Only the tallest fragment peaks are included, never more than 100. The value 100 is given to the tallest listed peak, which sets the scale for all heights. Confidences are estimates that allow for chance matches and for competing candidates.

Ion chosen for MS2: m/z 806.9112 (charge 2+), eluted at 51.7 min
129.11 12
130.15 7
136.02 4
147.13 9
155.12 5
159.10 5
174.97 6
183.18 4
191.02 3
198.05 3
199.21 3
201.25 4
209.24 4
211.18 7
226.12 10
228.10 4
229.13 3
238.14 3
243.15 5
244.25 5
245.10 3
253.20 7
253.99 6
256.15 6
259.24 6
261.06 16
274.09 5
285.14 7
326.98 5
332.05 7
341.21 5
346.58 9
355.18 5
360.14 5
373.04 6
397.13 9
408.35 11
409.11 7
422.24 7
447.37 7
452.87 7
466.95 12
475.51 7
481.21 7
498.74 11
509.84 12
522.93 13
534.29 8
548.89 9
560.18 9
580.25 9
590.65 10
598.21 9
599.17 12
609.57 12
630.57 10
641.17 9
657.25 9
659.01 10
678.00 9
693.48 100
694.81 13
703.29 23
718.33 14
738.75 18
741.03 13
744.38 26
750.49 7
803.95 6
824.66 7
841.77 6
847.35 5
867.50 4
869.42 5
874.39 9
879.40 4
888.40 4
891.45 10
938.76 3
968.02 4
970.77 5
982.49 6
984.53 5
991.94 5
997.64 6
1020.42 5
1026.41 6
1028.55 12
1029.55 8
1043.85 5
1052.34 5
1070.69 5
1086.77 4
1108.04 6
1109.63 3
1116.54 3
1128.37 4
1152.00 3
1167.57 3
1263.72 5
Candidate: IPGM[Oxidation]AVHFPLSDANK
Assignment confidence: 95%
Modifications: oxidation on M4
Precursor error: -0.0 ppm
Bonds covered: 9 of 14
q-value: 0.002
Neutral mass: 1611.808 Da
Stretches of unproven order: I1-P2, G3-V6, P9-L10
Labelled peaks: y1 147.13 | y2 261.06 | y3 332.05 | y4 447.37 | y5 534.29 | y7 744.38 | y8 891.45 | y9 1028.55 | b2 211.18 | b8 869.42 | y1-H2O 129.11 | y2-H2O 243.15 | y8-NH3 874.39 | y10-H2O 1109.63 | b4-H2O 397.13 | b12-H2O 1263.72 | a2 183.18 | y9 iso1 1029.55

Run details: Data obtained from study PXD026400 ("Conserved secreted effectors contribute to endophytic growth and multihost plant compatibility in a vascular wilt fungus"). Sample: Fusarium oxysporum f. sp. lycopersici 4287. The study looks for fungal effectors (Early Root Compatibility effectors) that Fusarium oxysporum secretes during early growth on host and non-host plant roots. Secreted proteins were profiled by LC-MS/MS from apoplastic fluid of infected tomato roots or from fungal culture filtrate. Only one run, likely a culture filtrate sample, is included here. Recorded for this sample: strain: 4287; extract: secreted proteins, 3 kDa cutoff concentrate, in-gel trypsin digest. Enzyme used for proteolysis: trypsin. Acquisition was done on LTQ Orbitrap Elite. Expect fragment mass errors of up to 0.5 m/z.